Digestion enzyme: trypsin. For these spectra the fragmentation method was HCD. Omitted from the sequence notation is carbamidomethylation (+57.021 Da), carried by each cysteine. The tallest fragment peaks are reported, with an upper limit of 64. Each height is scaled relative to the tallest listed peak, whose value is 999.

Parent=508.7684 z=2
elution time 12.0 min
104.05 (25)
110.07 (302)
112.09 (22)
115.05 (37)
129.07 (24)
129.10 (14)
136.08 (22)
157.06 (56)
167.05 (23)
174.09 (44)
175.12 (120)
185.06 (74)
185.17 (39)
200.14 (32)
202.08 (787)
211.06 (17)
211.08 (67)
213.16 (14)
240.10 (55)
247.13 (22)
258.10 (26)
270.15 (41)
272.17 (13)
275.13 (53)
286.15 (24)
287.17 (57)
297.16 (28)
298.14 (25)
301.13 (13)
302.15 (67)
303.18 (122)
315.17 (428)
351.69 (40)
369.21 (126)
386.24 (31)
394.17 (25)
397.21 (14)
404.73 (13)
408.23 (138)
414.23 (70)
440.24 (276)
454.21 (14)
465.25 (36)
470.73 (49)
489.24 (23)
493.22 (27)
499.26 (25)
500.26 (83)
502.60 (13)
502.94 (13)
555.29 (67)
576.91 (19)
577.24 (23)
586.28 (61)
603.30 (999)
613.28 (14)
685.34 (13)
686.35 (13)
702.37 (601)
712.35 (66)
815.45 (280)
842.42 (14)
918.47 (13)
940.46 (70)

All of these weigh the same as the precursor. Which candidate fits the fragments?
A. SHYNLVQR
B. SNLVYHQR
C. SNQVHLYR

SNLVYHQR, listed as B. In terms of matched b and y ions, the counts are 4 for A, 14 for B and 6 for C.

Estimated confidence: very high, 99%
Ion assignments: y1 at 175.12, y2 at 303.18, y3 at 440.24, y4 at 603.30, y4++ at 302.15, y5 at 702.37, y5++ at 351.69, y6 at 815.45, y6++ at 408.23, y7++ at 465.25, b2 at 202.08, b3 at 315.17, b4 at 414.23, b7 at 842.42, y2-NH3 at 286.15, y4-NH3 at 586.28, y5-NH3 at 685.34, b2-NH3 at 185.06, b3-H2O at 297.16, b3-NH3 at 298.14, b4-NH3 at 397.21, a2 at 174.09, a3 at 287.17, a4 at 386.24, precursor-NH3++ at 500.26, internal-LV-CO at 185.17, internal-LV at 213.16, internal-YH at 301.13, Imm-H at 110.07, Imm-R-NH3 at 112.09, Imm-Y at 136.08